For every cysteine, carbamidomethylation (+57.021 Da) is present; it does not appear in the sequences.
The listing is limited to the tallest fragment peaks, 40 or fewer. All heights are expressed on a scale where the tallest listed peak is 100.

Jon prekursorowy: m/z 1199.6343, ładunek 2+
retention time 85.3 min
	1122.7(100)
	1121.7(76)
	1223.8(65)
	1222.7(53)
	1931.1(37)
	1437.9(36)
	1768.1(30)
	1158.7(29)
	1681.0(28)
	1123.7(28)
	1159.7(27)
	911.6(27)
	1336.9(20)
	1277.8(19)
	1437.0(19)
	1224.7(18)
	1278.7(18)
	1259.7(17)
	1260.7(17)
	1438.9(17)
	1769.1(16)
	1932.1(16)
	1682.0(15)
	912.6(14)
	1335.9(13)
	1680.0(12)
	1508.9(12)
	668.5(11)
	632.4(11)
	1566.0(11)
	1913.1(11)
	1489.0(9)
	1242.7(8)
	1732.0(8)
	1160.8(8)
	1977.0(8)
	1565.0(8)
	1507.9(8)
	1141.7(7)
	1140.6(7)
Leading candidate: GAQLVYSN[+0.9840]GATLTPIGSVGSTYIK (85%); else something unlisted (15%)
Mods: deamidation on N8
Chemical formula: C107H172N26O36
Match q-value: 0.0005
Protein match: Xylose transport system permease protein XylH (mhp513, Q600E2)
Precursor neutral mass: 2397.254 Da
Order not fixed by the main ion series: G1-Y6, P14-I15, G16-K24
Fragment annotation:
911.6,y9
1121.7,y11
1222.7,y12
1335.9,y13
1437.0,y14
1507.9,y15
1565.0,y16
1680.0,y17
632.4,b6
1277.8,b13
1913.1,y19-NH3
1158.7,b12-H2O
1259.7,b13-H2O
668.5,y6 or y13^2
912.6,y9+i
1278.7,b13+i

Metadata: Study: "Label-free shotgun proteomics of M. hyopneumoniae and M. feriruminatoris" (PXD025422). Species listed for the study: Mesomycoplasma hyopneumoniae 232 and Mycoplasma feriruminatoris. Sample details: strain: 232; material: cells; medium: Hayflick medium without glucose with 0.5% sodium pyruvate; time: 48 h growth. Proteins were digested with trypsin. Note that the data were acquired on LTQ Orbitrap Velos with CID fragmentation. Fragments were measured at unit resolution, so match them within 0.5 m/z.